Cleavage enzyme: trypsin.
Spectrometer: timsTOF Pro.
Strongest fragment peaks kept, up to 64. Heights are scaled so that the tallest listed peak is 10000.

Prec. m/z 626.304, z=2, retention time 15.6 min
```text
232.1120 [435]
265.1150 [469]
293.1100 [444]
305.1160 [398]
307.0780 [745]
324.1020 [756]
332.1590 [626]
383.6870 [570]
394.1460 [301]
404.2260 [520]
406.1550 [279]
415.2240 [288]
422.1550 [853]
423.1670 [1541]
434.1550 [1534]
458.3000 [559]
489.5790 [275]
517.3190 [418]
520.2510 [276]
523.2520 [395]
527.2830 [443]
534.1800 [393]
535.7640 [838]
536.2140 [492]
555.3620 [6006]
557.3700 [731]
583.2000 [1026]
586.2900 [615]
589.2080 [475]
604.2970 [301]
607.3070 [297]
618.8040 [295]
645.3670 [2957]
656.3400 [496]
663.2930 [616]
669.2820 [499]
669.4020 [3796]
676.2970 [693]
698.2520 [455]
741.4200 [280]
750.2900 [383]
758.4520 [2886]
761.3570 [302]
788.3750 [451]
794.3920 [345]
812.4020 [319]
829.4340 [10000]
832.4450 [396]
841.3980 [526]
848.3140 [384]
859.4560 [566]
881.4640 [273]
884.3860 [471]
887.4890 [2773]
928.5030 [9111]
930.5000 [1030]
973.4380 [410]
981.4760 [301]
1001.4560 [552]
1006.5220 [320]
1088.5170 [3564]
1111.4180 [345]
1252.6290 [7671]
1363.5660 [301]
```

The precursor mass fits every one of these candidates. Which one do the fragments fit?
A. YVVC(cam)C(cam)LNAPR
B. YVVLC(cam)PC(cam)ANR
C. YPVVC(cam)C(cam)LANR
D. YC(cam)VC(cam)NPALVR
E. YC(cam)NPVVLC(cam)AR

D
Tally of matched b and y ions: 1 for A, 1 for B, 1 for C, 10 for D and 3 for E.

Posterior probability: 0.99
Peak labels:
* 458.3000 = y4
* 555.3620 = y5
* 669.4020 = y6
* 829.4340 = y7
* 415.2240 = y7(2+)
* 928.5030 = y8
* 1088.5170 = y9
* 324.1020 = b2
* 423.1670 = b3
* 583.2000 = b4
* 812.4020 = y7-NH3
* 848.3140 = b7-NH3
* 534.1800 = int(C(cam)VC(cam)N)